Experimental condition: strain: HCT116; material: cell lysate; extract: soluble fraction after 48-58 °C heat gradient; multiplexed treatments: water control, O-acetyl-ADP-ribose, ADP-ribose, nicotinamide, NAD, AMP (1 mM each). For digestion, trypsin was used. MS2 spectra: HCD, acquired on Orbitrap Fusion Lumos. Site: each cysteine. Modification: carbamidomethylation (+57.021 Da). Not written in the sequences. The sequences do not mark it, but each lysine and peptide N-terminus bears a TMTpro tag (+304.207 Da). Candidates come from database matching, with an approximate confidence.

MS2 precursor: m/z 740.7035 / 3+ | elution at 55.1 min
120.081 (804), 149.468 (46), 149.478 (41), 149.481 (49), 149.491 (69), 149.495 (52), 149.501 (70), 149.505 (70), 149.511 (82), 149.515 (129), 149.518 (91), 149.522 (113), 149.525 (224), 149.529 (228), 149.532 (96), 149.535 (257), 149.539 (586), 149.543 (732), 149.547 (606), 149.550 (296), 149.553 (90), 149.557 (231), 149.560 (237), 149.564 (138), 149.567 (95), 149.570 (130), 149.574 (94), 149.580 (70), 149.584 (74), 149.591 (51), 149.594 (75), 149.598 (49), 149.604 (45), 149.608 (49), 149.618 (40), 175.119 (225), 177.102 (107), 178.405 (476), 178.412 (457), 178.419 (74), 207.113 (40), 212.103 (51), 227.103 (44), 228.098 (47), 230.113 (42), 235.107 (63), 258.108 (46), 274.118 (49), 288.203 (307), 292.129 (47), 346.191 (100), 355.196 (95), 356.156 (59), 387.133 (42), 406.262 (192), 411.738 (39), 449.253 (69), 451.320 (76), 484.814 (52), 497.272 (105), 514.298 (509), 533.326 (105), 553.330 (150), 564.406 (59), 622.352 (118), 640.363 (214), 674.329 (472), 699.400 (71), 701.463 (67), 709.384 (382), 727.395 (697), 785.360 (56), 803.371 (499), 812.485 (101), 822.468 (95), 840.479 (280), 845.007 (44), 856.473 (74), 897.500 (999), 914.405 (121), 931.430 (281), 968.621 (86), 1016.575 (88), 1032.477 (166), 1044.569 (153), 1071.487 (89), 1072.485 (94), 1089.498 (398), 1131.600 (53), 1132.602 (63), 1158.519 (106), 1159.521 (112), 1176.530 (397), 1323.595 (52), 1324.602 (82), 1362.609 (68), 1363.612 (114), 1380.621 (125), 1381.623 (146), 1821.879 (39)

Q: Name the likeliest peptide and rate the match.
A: TFSSLGFSGTQECPELR 0.99

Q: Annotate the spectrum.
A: 175.119 [y(1)], 288.203 [y(2)], 514.298 [y(4)], 674.329 [y(5)], 803.371 [y(6)], 931.430 [y(7)], 1032.477 [y(8)], 1089.498 [y(9)], 1176.530 [y(10)], 1323.595 [y(11)], 1380.621 [y(12)], 406.262 [b(1)], 553.330 [b(2)], 640.363 [b(3)], 727.395 [b(4)], 840.479 [b(5)], 897.500 [b(6)], 1044.569 [b(7)], 1131.600 [b(8)], 497.272 [y(4)-NH3], 785.360 [y(6)-H2O], 914.405 [y(7)-NH3], 1071.487 [y(9)-H2O], 1158.519 [y(10)-H2O], 1362.609 [y(12)-H2O], 622.352 [b(3)-H2O], 709.384 [b(4)-H2O], 822.468 [b(5)-H2O], 699.400 [a(4)], 812.485 [a(5)], 1016.575 [a(7)], 207.113 [int. FS-CO], 212.103 [int. TQ-H2O], 227.103 [int. PE], 230.113 [int. TQ], 235.107 [int. FS], 258.108 [int. QE], 274.118 [int. GFS-H2O], 292.129 [int. GFS], 387.133 [int. ECP], 120.081 [imm. F], 1072.485 [y(9)-H2O M+1], 1132.602 [b(8) M+1], 1159.521 [y(10)-H2O M+1], 1324.602 [y(11) M+1], 1381.623 [y(12) M+1]

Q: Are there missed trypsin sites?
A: No missed sites.